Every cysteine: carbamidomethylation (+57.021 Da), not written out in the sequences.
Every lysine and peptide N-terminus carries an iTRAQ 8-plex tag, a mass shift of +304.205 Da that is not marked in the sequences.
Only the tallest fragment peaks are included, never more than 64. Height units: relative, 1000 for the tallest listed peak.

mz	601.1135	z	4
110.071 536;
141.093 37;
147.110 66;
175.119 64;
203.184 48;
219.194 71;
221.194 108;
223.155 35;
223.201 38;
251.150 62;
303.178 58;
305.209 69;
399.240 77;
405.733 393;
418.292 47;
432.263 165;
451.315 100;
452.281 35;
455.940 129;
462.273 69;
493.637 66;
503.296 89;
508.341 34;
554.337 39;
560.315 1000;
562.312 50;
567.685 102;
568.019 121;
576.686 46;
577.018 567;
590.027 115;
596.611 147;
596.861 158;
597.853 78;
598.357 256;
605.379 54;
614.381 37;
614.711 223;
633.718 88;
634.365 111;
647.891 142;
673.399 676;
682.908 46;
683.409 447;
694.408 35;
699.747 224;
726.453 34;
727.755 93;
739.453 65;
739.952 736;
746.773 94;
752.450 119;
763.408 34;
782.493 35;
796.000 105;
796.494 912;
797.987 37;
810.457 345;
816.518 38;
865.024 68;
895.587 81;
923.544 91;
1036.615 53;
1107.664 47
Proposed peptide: TLDEKVALLHLGSLGAR
Probability: 99%
Formula: C93[13C]14H185N29[15N]2O30; Mass error: -2.7 ppm; Backbone bonds with an ion: 12 of 16; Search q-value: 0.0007; Neutral mass: 2400.425 Da; Residues whose order the peaks leave open: T1-D3, S13-L14, G15-A16
Peak labels:
110.071	imm H
175.119	y1
223.155	internal LH-CO
251.150	internal LH
303.178	y3
305.209	cleaved tag
399.240	y4-NH3
405.733	y8²⁺
462.273	y9²⁺
503.296	y5
554.337	y11²⁺
560.315	y6
577.018	b10³⁺
590.027	y14³⁺
596.611	p-H2O⁴⁺
596.861	p-NH3⁴⁺
598.357	b5²⁺
614.711	b11³⁺
633.718	b12³⁺
634.365	b3
647.891	b6²⁺
673.399	y7
683.409	b7²⁺
739.952	b8²⁺
763.408	b4
796.494	b9²⁺
810.457	y8
865.024	b10²⁺
923.544	y9
1036.615	y10
1107.664	y11

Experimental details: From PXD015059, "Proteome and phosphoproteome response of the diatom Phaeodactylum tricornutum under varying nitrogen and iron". Organism(s): Phaeodactylum tricornutum. Recorded for this sample: material: cells. The proteins were cleaved with trypsin. Instrument | LTQ Orbitrap Velos.